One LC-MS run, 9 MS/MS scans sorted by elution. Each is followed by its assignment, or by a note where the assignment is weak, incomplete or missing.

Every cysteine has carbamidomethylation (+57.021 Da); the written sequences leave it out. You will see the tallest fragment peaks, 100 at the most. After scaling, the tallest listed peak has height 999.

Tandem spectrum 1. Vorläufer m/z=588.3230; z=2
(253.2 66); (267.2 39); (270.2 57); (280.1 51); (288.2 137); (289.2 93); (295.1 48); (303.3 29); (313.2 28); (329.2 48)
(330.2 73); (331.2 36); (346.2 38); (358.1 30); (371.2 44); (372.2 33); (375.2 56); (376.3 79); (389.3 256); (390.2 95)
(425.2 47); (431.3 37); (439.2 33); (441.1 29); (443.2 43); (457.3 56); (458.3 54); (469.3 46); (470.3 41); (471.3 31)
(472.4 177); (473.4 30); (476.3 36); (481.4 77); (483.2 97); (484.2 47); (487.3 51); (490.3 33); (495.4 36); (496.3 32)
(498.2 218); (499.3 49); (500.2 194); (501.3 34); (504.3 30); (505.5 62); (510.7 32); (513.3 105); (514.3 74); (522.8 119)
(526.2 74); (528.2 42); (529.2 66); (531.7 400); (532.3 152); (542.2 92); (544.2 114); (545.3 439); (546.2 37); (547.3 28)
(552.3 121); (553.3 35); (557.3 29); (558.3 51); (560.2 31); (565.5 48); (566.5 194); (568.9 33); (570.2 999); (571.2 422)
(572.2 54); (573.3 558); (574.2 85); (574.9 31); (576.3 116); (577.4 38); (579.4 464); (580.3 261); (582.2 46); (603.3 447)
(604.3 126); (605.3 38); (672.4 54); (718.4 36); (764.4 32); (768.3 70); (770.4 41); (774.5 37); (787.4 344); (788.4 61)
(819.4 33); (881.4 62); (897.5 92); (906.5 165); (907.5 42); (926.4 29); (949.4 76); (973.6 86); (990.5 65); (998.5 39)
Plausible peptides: {"IRSTDVDRTL": 0.99}
From protein: Prostatic acid phosphatase (ACP3, P15309)
Identified fragments: 389.3 [y3] | 504.3 [y4] | 603.3 [y5] | 718.4 [y6] | 819.4 [y7] | 906.5 [y8] | 531.7 [y9^2+] | 270.2 [b2] | 573.3 [b5] | 672.4 [b6] | 787.4 [b7] | 472.4 [b8^2+] | 371.2 [y3-H2O] | 253.2 [b2-NH3] | 770.4 [b7-NH3] | 926.4 [b8-NH3] | 329.2 [a3] | 522.8 [b9^2+ or y9-H2O^2+] | 579.4 [p-H2O^2+] | 390.2 [y3 isotope] | 574.2 [b5 isotope] | 604.3 [y5 isotope] | 788.4 [b7 isotope] | 907.5 [y8 isotope]

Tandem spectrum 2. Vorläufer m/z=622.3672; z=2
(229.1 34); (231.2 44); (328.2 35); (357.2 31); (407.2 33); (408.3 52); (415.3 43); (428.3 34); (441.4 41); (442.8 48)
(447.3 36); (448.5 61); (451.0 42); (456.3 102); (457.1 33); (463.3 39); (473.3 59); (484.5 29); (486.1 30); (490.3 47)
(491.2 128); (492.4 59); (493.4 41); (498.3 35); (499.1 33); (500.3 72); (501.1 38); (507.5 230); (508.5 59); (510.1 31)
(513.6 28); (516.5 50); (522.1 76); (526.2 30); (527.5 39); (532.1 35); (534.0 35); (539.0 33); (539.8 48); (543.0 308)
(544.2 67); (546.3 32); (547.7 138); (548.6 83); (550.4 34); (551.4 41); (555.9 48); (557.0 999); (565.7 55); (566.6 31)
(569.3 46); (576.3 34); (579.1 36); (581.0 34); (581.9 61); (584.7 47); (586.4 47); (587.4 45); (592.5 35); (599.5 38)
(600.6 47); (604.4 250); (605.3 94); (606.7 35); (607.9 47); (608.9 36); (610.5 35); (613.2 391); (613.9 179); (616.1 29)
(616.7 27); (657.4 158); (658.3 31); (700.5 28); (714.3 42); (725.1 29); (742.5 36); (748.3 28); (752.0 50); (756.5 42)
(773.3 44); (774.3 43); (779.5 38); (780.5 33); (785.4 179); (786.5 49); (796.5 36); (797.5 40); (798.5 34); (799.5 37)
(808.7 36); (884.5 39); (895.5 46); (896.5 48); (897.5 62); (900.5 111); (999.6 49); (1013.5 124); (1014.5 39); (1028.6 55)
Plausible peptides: {"SKAKEIGADLVL": 0.99}
From protein: Sorbitol dehydrogenase (SORD, Q00796)
Identified fragments: 231.2 [y2] | 1028.6 [y10] | 415.3 [b4] | 657.4 [b6] | 714.3 [b7] | 785.4 [b8] | 900.5 [b9] | 1013.5 [b10] | 507.5 [b10^2+] | 557.0 [b11^2+] | 569.3 [y6-H2O] | 613.2 [p-H2O^2+] | 658.3 [b6 isotope] | 786.5 [b8 isotope] | 1014.5 [b10 isotope]

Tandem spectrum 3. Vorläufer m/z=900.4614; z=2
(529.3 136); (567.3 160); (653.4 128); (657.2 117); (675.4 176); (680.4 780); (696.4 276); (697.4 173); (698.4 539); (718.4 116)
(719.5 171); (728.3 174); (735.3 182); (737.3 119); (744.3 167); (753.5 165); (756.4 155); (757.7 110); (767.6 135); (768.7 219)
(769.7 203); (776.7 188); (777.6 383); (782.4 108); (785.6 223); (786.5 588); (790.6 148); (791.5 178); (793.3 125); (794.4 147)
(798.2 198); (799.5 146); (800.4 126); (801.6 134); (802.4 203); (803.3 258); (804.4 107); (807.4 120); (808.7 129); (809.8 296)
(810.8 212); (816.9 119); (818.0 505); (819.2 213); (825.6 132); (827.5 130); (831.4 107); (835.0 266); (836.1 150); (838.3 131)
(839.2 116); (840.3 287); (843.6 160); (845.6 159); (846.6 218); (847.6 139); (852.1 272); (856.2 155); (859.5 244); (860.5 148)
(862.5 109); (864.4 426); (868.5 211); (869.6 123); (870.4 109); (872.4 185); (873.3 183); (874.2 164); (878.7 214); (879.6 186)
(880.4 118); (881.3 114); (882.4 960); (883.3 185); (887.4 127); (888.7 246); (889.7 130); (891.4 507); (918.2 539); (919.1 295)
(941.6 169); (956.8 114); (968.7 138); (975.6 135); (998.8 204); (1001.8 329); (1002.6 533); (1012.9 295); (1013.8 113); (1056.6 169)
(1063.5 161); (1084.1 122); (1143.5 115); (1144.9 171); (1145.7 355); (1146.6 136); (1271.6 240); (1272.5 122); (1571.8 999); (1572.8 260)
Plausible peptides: {"LTTIVARDADSGANGEPL": 0.99}
From protein: Protocadherin-12 (PCDH12, Q9NPG4)
Identified fragments: 529.3 [y5] | 657.2 [y7] | 744.3 [y8] | 859.5 [y9] | 941.6 [b9] | 1056.6 [b10] | 1143.5 [b11] | 1271.6 [b13] | 1571.8 [b16] | 786.5 [b16^2+] | 891.4 [p-H2O^2+] | 860.5 [y9 isotope] | 1572.8 [b16 isotope]

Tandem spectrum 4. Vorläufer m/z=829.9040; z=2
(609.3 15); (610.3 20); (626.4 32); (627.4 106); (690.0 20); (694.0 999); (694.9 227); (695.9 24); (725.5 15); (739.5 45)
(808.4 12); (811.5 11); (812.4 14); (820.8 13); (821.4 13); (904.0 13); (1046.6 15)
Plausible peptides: no reliable match

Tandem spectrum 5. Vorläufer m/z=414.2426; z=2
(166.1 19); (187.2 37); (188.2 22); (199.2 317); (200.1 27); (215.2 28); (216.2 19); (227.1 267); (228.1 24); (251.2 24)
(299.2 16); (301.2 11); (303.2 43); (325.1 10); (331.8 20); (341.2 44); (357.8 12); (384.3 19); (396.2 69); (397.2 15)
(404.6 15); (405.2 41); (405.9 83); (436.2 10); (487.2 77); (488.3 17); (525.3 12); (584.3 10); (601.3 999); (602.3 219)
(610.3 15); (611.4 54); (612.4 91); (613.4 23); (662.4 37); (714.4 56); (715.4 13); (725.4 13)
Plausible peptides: {"LLNAIHF": 0.90}
From protein: Alpha-2-antiplasmin (SERPINF2, P08697)
Identified fragments: 166.1 [y1] | 303.2 [y2] | 487.2 [y4] | 601.3 [y5] | 714.4 [y6] | 227.1 [b2] | 341.2 [b3] | 525.3 [b5] | 662.4 [b6] | 199.2 [a2] | 405.2 [p-H2O^2+] | 488.3 [y4 isotope] | 602.3 [y5 isotope] | 715.4 [y6 isotope]

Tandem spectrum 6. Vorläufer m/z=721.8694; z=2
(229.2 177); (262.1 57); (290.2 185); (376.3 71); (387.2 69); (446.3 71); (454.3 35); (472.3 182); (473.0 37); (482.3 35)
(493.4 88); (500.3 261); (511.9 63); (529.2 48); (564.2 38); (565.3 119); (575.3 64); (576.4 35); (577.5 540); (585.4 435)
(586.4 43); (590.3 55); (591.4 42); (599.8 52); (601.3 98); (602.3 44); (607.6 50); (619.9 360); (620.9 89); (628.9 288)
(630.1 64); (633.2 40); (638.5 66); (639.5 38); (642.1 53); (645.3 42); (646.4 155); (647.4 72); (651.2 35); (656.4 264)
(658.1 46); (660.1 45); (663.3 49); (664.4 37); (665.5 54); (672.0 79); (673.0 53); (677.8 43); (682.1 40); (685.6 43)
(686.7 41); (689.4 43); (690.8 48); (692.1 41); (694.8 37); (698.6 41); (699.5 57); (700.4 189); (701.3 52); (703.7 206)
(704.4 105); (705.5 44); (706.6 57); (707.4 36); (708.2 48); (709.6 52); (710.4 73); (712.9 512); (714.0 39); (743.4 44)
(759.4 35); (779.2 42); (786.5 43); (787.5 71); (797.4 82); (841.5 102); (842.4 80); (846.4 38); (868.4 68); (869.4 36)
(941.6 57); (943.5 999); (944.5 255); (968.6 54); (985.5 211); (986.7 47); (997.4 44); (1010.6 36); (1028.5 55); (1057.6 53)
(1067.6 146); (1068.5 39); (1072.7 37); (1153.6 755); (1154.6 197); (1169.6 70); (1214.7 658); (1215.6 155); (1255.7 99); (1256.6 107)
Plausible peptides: {"CEPLPSLAESRAL": 0.99}
From protein: Nicotinate phosphoribosyltransferase (NAPRT, Q6XQN6)
Identified fragments: 446.3 [y4] | 575.3 [y5] | 646.4 [y6] | 759.4 [y7] | 846.4 [y8] | 943.5 [y9] | 1153.6 [y11] | 577.5 [y11^2+] | 290.2 [b2] | 387.2 [b3] | 500.3 [b4] | 797.4 [b7] | 868.4 [b8] | 997.4 [b9] | 482.3 [b4-H2O] | 262.1 [a2] | 472.3 [a4 or y9^2+] | 656.4 [b12^2+ or a6] | 712.9 [p-H2O^2+] | 647.4 [y6 isotope] | 869.4 [b8 isotope] | 944.5 [y9 isotope] | 1154.6 [y11 isotope]

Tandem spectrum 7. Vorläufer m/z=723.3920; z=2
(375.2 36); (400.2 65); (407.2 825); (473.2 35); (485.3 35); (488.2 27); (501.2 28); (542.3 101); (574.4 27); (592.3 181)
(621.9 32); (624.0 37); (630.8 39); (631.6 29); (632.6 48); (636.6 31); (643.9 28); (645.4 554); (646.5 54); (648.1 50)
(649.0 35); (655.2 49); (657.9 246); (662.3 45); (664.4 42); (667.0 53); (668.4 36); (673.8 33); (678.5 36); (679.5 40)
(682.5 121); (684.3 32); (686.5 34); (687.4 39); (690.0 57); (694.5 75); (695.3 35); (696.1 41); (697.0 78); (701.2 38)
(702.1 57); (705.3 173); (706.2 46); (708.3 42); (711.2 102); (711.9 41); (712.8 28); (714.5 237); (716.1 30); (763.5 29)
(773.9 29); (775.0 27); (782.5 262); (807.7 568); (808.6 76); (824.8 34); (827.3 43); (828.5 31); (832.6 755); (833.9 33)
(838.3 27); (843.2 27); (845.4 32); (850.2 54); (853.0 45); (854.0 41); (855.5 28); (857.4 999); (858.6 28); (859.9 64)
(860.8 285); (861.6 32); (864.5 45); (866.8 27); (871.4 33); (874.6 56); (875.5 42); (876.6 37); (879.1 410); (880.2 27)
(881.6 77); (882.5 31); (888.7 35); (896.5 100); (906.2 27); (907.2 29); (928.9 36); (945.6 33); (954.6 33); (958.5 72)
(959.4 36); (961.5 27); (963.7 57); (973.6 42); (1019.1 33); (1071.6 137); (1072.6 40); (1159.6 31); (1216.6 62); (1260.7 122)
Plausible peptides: {"TKEELEEVIKDI": 0.45}
Identified fragments: 375.2 [y3] | 845.4 [y7] | 1216.6 [y10] | 1071.6 [b9] | 657.9 [b11^2+] | 714.5 [p-H2O^2+] | 1072.6 [b9 isotope]

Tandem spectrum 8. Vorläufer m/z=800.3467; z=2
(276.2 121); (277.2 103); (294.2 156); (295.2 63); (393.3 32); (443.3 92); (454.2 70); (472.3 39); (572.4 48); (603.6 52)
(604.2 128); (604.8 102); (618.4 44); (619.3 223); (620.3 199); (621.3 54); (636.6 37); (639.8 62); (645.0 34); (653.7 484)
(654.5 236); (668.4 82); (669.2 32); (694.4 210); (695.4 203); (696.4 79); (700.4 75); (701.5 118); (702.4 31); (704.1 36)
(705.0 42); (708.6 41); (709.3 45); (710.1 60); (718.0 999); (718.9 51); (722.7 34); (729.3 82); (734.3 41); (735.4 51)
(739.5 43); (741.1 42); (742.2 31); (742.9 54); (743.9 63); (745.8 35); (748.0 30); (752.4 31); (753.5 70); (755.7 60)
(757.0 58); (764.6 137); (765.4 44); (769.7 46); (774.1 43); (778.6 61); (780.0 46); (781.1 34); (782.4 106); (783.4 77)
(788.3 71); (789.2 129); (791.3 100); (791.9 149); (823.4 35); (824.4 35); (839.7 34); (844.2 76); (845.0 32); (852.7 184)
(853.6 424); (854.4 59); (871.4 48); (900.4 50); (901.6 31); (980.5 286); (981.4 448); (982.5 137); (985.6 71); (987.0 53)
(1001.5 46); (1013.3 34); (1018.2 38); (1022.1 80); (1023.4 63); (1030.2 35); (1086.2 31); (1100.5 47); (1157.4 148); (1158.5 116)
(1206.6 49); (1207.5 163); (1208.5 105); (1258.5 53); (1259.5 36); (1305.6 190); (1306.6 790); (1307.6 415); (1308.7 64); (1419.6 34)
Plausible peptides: {"LEVTPDSENDFGNY": 0.40}
Identified fragments: 729.3 [y6] | 1157.4 [y10] | 1258.5 [y11] | 443.3 [b4] | 871.4 [b8] | 985.6 [b9] | 1100.5 [b10] | 853.6 [b8-H2O] | 791.3 [p-H2O^2+] | 854.4 [b8-H2O isotope] | 1158.5 [y10 isotope] | 1259.5 [y11 isotope]

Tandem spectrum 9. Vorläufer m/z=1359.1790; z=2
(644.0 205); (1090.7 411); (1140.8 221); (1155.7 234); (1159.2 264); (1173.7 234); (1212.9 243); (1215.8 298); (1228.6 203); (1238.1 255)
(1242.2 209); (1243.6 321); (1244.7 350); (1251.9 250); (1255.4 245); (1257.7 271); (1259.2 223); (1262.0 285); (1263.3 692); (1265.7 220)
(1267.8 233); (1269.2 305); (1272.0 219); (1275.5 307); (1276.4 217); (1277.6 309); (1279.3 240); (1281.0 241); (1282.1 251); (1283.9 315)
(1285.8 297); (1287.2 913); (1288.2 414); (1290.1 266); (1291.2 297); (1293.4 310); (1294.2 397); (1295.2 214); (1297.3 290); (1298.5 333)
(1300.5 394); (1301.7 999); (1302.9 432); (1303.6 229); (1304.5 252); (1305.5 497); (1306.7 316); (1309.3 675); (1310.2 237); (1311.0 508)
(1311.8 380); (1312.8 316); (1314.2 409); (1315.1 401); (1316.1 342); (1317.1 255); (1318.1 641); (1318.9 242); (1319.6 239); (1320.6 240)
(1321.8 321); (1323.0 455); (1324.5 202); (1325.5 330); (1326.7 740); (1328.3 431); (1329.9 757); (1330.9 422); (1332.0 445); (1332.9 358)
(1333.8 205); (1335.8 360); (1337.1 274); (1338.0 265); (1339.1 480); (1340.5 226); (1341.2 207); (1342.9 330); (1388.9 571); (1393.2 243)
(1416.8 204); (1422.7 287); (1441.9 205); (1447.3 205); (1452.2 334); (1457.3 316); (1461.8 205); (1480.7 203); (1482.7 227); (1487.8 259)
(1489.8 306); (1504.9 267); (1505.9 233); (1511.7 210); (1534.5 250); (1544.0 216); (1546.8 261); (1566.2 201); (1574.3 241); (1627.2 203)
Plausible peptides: not identified

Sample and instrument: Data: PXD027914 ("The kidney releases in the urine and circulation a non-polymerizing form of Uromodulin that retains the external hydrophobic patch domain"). Taxon: Homo sapiens. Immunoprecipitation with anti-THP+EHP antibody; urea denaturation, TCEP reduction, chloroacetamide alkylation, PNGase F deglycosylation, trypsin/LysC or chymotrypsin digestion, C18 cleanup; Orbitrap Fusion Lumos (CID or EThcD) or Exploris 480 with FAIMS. The sample: method: Orbitrap Fusion Lumos, chymotrypsin digest, CID. The proteins underwent chymotrypsin digestion. MS2 fragmentation method: CID. Fragments were measured at unit resolution, so match them within 0.5 m/z.